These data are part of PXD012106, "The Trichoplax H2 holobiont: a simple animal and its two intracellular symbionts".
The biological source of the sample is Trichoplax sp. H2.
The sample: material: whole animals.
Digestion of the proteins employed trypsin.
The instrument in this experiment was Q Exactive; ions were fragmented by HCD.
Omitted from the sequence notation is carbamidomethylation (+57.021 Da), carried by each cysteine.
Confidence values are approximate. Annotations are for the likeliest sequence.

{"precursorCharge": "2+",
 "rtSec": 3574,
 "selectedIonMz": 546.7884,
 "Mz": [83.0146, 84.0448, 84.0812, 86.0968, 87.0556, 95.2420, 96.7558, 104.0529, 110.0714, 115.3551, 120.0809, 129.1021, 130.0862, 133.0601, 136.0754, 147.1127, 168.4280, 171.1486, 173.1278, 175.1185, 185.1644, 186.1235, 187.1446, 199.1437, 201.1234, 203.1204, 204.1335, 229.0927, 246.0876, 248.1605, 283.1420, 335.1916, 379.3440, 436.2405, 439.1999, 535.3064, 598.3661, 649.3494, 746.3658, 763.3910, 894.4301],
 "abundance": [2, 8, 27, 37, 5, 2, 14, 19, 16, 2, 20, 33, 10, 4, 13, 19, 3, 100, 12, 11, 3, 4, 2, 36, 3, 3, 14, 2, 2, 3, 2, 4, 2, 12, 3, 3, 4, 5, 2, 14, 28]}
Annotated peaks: 84.0812 -> K-NH3 immonium; 87.0556 -> N immonium; 104.0529 -> M immonium; 129.1021 -> y1-H2O; 130.0862 -> y1-NH3; 147.1127 -> y1; 171.1486 -> a2; 173.1278 -> internal VT-CO; 199.1437 -> b2; 201.1234 -> internal VT; 229.0927 -> internal NN; 246.0876 -> internal MN; 248.1605 -> y2; 335.1916 -> y3; 436.2405 -> y4; 535.3064 -> y5; 649.3494 -> y6; 746.3658 -> y7-NH3; 763.3910 -> y7; 894.4301 -> y8
Putative peptide: VVMNNVTSTK
Probability: 0.99
Modifications: none
Cleavages seen: 8 of 9
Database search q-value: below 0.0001
Source protein: Uncharacterized protein (TRIADDRAFT_58710, B3S3G2)
Measured neutral mass: 1091.562 Da
Residues the ladder does not order: none